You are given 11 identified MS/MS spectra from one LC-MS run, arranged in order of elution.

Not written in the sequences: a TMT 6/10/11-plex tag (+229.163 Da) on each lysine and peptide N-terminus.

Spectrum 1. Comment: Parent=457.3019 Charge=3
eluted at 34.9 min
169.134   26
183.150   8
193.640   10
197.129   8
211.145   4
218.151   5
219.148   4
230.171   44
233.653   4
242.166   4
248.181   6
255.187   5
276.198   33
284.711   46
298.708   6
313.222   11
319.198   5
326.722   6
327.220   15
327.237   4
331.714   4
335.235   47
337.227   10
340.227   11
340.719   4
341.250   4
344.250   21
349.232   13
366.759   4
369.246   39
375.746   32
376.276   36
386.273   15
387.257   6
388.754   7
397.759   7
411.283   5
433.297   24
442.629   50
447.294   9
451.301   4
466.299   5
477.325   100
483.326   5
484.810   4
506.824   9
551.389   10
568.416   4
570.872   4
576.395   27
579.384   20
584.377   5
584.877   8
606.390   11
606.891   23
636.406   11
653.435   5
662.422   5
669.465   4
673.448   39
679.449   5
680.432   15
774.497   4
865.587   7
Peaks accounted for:
  477.325 y2
  230.171 whole tag
  673.448 y4
  376.276 y1
  576.395 y3
  579.384 b3-NH3
  680.432 b4-NH3
  386.273 b1
  349.232 b4 2+
  340.227 b4-H2O 2+
  337.227 y4 2+
  193.640 b1 2+
  447.294 b6 2+
  397.759 b5 2+
  388.754 b5-H2O 2+
  298.708 b3 2+
  466.299 b2-NH3
  483.326 b2
  679.449 b4-H2O
  451.301 p-H2O 3+
  340.719 b4-NH3 2+
  568.416 a3
  233.653 b2-NH3 2+
  242.166 b2 2+
  774.497 y5
Sequence: RPITPVTK
ID confidence: confident, 99%
Theoretical neutral mass: 1368.8859 Da
Explained intensity: 44%
Protein's organism: Drosophila melanogaster

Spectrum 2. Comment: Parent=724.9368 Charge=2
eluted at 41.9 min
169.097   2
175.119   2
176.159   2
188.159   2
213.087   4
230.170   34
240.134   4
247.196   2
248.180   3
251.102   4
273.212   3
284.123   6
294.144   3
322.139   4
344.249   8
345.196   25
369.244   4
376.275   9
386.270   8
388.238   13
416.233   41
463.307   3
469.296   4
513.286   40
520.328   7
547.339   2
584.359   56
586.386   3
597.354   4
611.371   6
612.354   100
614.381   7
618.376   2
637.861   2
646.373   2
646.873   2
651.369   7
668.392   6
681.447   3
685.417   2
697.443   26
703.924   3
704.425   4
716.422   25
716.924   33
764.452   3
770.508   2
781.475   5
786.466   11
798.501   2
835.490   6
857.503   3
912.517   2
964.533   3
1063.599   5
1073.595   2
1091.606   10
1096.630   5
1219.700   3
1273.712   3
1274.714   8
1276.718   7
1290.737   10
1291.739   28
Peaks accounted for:
  230.170 whole tag
  716.924 p-NH3 2+ isotope
  716.422 p-NH3 2+
  376.275 y1
  386.270 b1
  614.381 b3
  651.369 y4
  520.328 y3
  668.392 b4-NH3
  835.490 y6
  1063.599 y8
  781.475 b5-NH3
  597.354 b3-NH3
  764.452 y5
  463.307 y2
  964.533 y7
  586.386 a3
  685.417 b4
  912.517 b6-NH3
  798.501 b5
  1073.595 b8
  770.508 a5
Sequence: RVEAIMGSK
ID confidence: confident, 99%
Theoretical neutral mass: 1447.8587 Da
Explained intensity: 27%
Protein's organism: Drosophila melanogaster

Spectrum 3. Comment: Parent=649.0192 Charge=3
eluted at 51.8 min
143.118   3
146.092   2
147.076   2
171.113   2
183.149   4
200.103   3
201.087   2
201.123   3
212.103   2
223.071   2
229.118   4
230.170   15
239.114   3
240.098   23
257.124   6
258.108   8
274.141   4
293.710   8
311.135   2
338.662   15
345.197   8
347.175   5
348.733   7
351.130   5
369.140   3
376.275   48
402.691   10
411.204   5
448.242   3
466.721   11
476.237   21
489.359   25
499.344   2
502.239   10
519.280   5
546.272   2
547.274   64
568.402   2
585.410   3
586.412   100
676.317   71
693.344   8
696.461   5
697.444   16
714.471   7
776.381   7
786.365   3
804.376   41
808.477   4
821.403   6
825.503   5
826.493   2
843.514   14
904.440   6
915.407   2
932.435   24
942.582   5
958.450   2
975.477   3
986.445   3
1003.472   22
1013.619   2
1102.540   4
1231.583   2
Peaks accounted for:
  586.412 y3
  676.317 b4
  547.274 b3
  376.275 y1
  804.376 b5
  489.359 y2
  932.435 b6
  240.098 internal-EQ-H2O
  1003.472 b7
  476.237 b2
  697.444 y4-NH3
  230.170 whole tag
  843.514 y5
  258.108 internal-EQ
  293.710 y3 2+
  345.197 b1
  776.381 a5
  714.471 y4
  257.124 internal-QQ
  904.440 a6
  519.280 a3
  696.461 y4-H2O
  825.503 y5-H2O
  942.582 y6
  229.118 internal-VE
  1102.540 b8
  143.118 internal-AV-CO
  448.242 a2
  201.123 internal-VE-CO
  986.445 b7-NH3
  786.365 b5-H2O
  200.103 internal-QA
  975.477 a7
  201.087 internal-AE
  171.113 internal-AV
  1231.583 b9
  915.407 b6-NH3
  568.402 y3-H2O
  826.493 y5-NH3
  1013.619 y7
Sequence: DMAEQQAVEQPLK
ID confidence: confident, 99%
Theoretical neutral mass: 1944.0392 Da
Explained intensity: 84%

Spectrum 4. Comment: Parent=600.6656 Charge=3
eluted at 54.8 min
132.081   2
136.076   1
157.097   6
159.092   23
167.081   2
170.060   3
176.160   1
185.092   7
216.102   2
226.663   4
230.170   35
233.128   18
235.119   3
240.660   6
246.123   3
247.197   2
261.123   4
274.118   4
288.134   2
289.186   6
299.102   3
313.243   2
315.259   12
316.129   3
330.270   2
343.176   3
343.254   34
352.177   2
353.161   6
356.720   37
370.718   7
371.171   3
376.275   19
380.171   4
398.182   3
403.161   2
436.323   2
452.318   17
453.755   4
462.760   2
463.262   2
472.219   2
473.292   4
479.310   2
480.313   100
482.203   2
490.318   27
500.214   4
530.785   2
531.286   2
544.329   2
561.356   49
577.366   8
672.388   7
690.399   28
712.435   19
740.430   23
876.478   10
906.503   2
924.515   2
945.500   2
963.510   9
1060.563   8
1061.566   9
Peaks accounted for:
  480.313 b2
  561.356 y3
  230.170 whole tag
  343.254 b1
  690.399 y4
  490.318 y2
  159.092 immonium W
  740.430 b4
  376.275 y1
  712.435 a4
  233.128 internal-PY-CO
  452.318 a2
  315.259 a1
  876.478 y5
  963.510 y6
  1061.566 y7 isotope
  1060.563 y7
  577.366 b3
  185.092 internal-PS
  370.718 b4 2+
  672.388 y4-H2O
  240.660 b2 2+
  157.097 internal-PS-CO
  353.161 internal-PSW-H2O
  289.186 b3 2+
  274.118 internal-SW
  473.292 y2-NH3
  500.214 internal-PSWE
  453.755 b6-H2O 2+
  261.123 internal-PY
  246.123 internal-SW-CO
  235.119 internal-HP
  316.129 internal-WE
  371.171 internal-PSW
  398.182 internal-HPY
  544.329 y3-NH3
  906.503 b6-H2O
  463.262 b6 2+ isotope
  531.286 y7 2+ isotope
  462.760 b6 2+
  167.081 internal-PS-H2O
  530.785 y7 2+
  945.500 y6-H2O
  288.134 internal-WE-CO
  403.161 internal-SWE
  924.515 b6
  136.076 immonium Y
Sequence: LHPYPSWEANK
ID confidence: confident, 99%
Theoretical neutral mass: 1798.9772 Da
Explained intensity: 88%
Protein's organism: Drosophila melanogaster

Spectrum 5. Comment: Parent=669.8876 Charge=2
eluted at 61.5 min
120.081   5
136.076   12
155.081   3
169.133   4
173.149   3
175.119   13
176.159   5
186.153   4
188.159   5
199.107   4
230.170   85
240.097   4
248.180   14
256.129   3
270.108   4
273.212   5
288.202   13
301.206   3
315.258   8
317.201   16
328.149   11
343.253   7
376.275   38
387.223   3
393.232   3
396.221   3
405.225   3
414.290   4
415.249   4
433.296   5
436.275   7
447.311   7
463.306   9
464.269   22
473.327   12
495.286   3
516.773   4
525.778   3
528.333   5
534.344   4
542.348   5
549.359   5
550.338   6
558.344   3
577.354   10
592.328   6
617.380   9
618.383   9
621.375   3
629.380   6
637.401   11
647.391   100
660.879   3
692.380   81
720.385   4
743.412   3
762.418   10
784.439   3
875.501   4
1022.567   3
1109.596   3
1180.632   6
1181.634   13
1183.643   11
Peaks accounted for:
  647.391 y4
  230.170 whole tag
  692.380 b4
  376.275 y1
  464.269 b2
  317.201 b1
  577.354 b3
  762.418 y5
  463.306 y2
  436.275 a2
  629.380 y4-H2O
  550.338 y3
  120.081 immonium F
  549.359 a3
  875.501 y6
  1022.567 y7
  660.879 p-H2O 2+
Sequence: SFLDPSSK
ID confidence: confident, 99%
Theoretical neutral mass: 1337.7597 Da
Explained intensity: 60%

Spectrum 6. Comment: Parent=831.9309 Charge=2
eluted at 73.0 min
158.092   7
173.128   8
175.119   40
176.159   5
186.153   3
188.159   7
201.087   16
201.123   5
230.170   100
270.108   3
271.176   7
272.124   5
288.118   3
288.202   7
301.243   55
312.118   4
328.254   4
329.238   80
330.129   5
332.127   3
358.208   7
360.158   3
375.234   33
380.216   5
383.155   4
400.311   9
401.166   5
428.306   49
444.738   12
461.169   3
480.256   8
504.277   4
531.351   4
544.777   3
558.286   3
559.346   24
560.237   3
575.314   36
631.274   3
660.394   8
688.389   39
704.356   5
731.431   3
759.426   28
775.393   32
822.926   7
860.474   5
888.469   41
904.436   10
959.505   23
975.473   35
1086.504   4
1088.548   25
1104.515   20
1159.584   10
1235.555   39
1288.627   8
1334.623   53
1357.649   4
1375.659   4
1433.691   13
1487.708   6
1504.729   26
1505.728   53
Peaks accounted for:
  230.170 whole tag
  329.238 b1
  301.243 a1
  1334.623 y12
  428.306 b2
  888.469 b6
  175.119 y1
  688.389 b4
  1235.555 y11
  575.314 y5
  975.473 y9
  375.234 y3
  775.393 y7
  759.426 b5
  1088.548 b8
  559.346 b3
  959.505 b7
  1104.515 y10
  201.087 internal-EA
  904.436 y8
  1159.584 b9
  400.311 a2
  660.394 a4
  173.128 internal-SI-CO
  1288.627 b10
  358.208 y3-NH3
  288.202 y2
  271.176 y2-NH3
  158.092 y1-NH3
  822.926 p-H2O 2+
  330.129 internal-EAE
  860.474 a6
  704.356 y6
  272.124 internal-AEA
  401.166 internal-EAEA
  201.123 internal-SI
  312.118 internal-EAE-H2O
  1375.659 b11
  1086.504 y10-H2O
  1357.649 b11-H2O
  504.277 y4
  531.351 a3
  270.108 internal-AES-H2O
  332.127 internal-MEA
  288.118 internal-AES
  461.169 internal-MEAE
  558.286 y5-NH3
  731.431 a5
  360.158 internal-VME
Sequence: VVMEAEAEAESIR
ID confidence: confident, 99%
Theoretical neutral mass: 1661.8497 Da
Explained intensity: 86%
Protein's organism: Drosophila melanogaster

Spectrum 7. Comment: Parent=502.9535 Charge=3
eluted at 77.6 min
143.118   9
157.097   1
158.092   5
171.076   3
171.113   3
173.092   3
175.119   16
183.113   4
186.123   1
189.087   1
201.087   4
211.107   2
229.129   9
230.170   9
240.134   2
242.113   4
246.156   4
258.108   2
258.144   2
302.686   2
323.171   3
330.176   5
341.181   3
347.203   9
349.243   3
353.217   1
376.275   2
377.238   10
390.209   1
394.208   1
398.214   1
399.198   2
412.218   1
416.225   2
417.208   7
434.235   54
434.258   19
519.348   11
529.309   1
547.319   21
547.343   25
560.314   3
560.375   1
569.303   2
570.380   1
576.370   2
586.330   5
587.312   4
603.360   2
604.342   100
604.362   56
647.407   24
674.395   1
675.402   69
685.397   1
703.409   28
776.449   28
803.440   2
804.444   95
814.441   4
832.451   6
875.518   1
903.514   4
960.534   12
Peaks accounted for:
  604.342 y6
  804.444 b6
  675.402 b5
  604.362 b4
  434.235 y4
  703.409 y7
  776.449 a6
  547.343 b3
  647.407 a5
  547.319 y5
  434.258 b2
  175.119 y1
  960.534 b8
  519.348 a3
  377.238 b1
  347.203 y3
  143.118 internal-GL-CO
  229.129 y2-NH3
  230.170 whole tag
  417.208 y4-NH3
  832.451 y8
  158.092 y1-NH3
  586.330 y6-H2O
  330.176 y3-NH3
  246.156 y2
  903.514 b7
  814.441 y8-H2O
  587.312 y6-NH3
  201.087 internal-AE
  349.243 a1
  171.113 internal-GL
  173.092 internal-TA
  171.076 internal-ST-H2O
  576.370 a4
  258.144 internal-GIS
  240.134 internal-GIS-H2O
  416.225 y4-H2O
  258.108 internal-GAE
  875.518 a7
  157.097 internal-VG
  189.087 internal-ST
  685.397 y7-H2O
  529.309 y5-H2O
Sequence: FGLGAEVGISTAR
ID confidence: confident, 99%
Theoretical neutral mass: 1505.8405 Da
Explained intensity: 94%
Protein's organism: Drosophila melanogaster

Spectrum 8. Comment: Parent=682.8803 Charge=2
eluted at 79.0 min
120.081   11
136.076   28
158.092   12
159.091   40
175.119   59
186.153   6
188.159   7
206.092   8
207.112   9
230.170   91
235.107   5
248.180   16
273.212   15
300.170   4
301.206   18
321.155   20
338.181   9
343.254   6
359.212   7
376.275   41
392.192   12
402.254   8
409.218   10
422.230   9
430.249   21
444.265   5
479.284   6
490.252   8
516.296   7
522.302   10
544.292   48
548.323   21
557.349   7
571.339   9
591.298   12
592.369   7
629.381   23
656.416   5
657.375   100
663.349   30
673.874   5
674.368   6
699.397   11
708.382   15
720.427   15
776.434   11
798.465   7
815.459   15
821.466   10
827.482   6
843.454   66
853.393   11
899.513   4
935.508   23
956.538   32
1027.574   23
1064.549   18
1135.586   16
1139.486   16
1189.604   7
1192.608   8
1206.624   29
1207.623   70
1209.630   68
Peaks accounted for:
  657.375 b4
  230.170 whole tag
  843.454 b5
  175.119 y1
  544.292 b3
  159.091 immonium W
  956.538 b6
  136.076 immonium Y
  1027.574 b7
  629.381 a4
  935.508 y7
  430.249 b2
  321.155 y2-NH3
  301.206 b1
  1064.549 y8
  708.382 y5
  273.212 a1
  815.459 a5
  158.092 y1-NH3
  392.192 y3-NH3
  522.302 y4
  409.218 y3
  821.466 y6
  207.112 internal-AY-CO
  338.181 y2
  402.254 a2
  516.296 a3
  674.368 p-NH3 2+
  235.107 internal-AY
  673.874 p-H2O 2+
  300.170 internal-LW
Sequence: AENLWLAYR
ID confidence: confident, 99%
Theoretical neutral mass: 1363.7451 Da
Explained intensity: 60%
Protein's organism: Drosophila melanogaster

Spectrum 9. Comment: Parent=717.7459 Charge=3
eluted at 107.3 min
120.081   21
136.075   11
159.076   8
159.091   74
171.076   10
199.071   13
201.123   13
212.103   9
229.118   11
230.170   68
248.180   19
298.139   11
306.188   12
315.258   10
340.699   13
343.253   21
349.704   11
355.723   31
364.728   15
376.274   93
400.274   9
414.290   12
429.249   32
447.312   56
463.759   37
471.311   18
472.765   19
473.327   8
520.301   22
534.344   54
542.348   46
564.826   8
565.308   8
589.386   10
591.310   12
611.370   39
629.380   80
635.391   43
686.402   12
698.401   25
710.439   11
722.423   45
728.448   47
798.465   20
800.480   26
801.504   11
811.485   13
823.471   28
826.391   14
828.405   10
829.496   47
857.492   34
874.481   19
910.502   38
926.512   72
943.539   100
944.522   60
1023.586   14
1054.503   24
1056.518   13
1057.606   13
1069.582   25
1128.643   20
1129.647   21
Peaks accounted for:
  376.274 y1
  629.380 b5
  926.512 b8-H2O
  230.170 whole tag
  944.522 b8
  447.312 y2
  534.344 y3
  829.496 a7
  728.448 b6
  542.348 b4
  722.423 y5
  635.391 y4
  611.370 b5-H2O
  910.502 y7
  857.492 b7
  823.471 y6
  1129.647 b10 isotope
  1128.643 b10
  471.311 b3
  1023.586 y8
  1057.606 b9
  201.123 internal-SL
  710.439 b6-H2O
  229.118 internal-VE
  400.274 b2
  159.076 internal-AS
Sequence: GLAASVESLALSTSTSAK
ID confidence: confident, 99%
Theoretical neutral mass: 2150.2200 Da
Explained intensity: 56%
Protein's organism: Drosophila melanogaster

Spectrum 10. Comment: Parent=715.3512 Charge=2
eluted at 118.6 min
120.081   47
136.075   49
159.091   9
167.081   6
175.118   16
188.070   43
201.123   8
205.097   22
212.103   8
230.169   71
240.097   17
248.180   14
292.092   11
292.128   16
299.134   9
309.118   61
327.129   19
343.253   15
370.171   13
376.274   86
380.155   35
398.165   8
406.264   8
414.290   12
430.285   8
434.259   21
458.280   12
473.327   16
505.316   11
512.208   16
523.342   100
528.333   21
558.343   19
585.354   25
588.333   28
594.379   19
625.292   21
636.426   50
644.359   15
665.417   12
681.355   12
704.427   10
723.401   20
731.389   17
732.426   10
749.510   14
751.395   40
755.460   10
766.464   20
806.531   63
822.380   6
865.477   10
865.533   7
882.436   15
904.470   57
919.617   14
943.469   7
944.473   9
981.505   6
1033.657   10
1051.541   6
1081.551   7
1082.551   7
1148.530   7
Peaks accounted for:
  230.169 whole tag
  904.470 b7
  120.081 immonium F
  585.354 b4
  205.097 y1
  528.333 b3
  292.128 y2
  343.253 b1
  414.290 b2
  704.427 a5
  732.426 b5
  159.091 immonium W
  1051.541 b8
Sequence: LANGFGDFSSW
ID confidence: confident, 99%
Theoretical neutral mass: 1428.6877 Da
Explained intensity: 23%
Protein's organism: Drosophila melanogaster

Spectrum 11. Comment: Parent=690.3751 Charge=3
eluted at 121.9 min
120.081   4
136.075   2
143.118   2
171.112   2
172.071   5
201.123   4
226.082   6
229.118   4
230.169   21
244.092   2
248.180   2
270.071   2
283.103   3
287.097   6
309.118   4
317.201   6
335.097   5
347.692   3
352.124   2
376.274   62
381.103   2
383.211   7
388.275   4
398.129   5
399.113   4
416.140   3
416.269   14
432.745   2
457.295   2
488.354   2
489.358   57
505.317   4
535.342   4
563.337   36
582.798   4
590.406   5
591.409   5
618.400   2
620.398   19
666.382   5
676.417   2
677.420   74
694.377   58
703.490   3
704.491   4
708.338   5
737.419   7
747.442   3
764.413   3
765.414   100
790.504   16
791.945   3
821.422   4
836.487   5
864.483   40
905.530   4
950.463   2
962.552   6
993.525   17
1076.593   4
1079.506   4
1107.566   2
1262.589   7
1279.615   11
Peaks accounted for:
  765.414 b5
  677.420 y4
  376.274 y1
  694.377 b4
  489.358 y2
  864.483 b6
  563.337 b3
  230.169 whole tag
  620.398 y3
  993.525 b7
  790.504 y5
  416.269 b2
  1279.615 b10
  1262.589 b10-NH3
  737.419 a5
  317.201 b1
  226.082 internal-EN-H2O
  287.097 internal-NGD
  962.552 y7
  172.071 internal-NG
  836.487 a6
  666.382 a4
  1076.593 y8
  535.342 a3
  229.118 internal-VE
  905.530 y6
  388.275 a2
  120.081 immonium F
  201.123 internal-VE-CO
  416.140 internal-ENGD
  244.092 internal-EN
  143.118 internal-AV-CO
  171.112 internal-AV
  1107.566 b8
Sequence: SVFMAVENGDLGMLK
ID confidence: confident, 99%
Theoretical neutral mass: 2068.1103 Da
Explained intensity: 86%

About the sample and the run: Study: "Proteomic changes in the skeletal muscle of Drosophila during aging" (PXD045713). This sample is of Drosophila melanogaster origin. Conditions of this sample: run type: fraction series; strain: w1118; material: thorax (skeletal muscle), male; mixed conditions: age 1 week and 8 weeks; fraction: 2. The proteins were cleaved with trypsin. MS2 spectra: HCD, acquired on Orbitrap Fusion.